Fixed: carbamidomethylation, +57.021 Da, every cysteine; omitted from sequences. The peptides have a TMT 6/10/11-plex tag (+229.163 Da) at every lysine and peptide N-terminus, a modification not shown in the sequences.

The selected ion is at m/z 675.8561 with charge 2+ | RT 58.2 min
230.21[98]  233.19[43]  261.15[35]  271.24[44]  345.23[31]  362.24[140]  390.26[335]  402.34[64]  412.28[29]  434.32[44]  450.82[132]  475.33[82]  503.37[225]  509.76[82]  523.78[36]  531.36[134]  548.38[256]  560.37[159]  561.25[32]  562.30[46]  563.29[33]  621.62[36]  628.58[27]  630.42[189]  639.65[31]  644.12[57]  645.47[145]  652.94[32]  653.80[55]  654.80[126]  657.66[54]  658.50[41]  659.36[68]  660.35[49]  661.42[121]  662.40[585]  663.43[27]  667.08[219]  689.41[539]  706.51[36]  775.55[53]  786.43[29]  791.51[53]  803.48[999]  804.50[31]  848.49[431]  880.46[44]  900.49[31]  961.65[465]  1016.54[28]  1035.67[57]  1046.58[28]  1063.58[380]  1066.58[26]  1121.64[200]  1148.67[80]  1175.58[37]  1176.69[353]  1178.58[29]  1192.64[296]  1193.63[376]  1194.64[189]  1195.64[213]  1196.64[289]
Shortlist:
1. CLGENPYIR: 0.99
Modifications: only the fixed ones | Monoisotopic mass: 1349.6965 Da | Backbone bonds with an ion: 8 of 8 | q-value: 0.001 | Source protein: Pre-mRNA-splicing factor RBM22 (RBM22, Q9NW64) | Protein's organism: Homo sapiens | Neutral mass: 1349.698 Da | Residues the ladder does not order: none
Annotation: y2-NH3 at 271.24; a1 at 362.24; b1 at 390.26; y3-NH3 at 434.32; a2 at 475.33; b2 at 503.37; y4-NH3 at 531.36; y4 at 548.38; b3 at 560.37; b3 isotope at 561.25; y5-NH3 at 645.47; a4 at 661.42; y5 at 662.40; y5 isotope at 663.43; p-H2O++ at 667.08; b4 at 689.41; a5 at 775.55; b5-NH3 at 786.43; y6 at 791.51; b5 at 803.48; b5 isotope at 804.50; y7 at 848.49; b6 at 900.49; y8 at 961.65; a7 at 1035.67; b7-NH3 at 1046.58; b7 at 1063.58; a8 at 1148.67; b8 at 1176.69

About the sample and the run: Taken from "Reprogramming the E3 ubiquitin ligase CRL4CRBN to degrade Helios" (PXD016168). Sample source (organism): Homo sapiens. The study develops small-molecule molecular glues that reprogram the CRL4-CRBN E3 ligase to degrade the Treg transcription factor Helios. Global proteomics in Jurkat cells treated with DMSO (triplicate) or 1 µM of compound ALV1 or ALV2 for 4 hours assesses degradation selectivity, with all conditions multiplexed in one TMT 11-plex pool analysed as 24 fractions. Conditions of this sample: run type: fraction series; strain: Jurkat; material: cells; health: T-cell acute lymphoblastic leukemia cell line; time: 4 hours; tmt channels: vehicle (DMSO) x3, ALV1 1 µM, ALV2 1 µM; fraction: 22. The proteins had been digested by trypsin. These are CID spectra acquired on Orbitrap Fusion Lumos. Fragment tolerance: 0.5 m/z.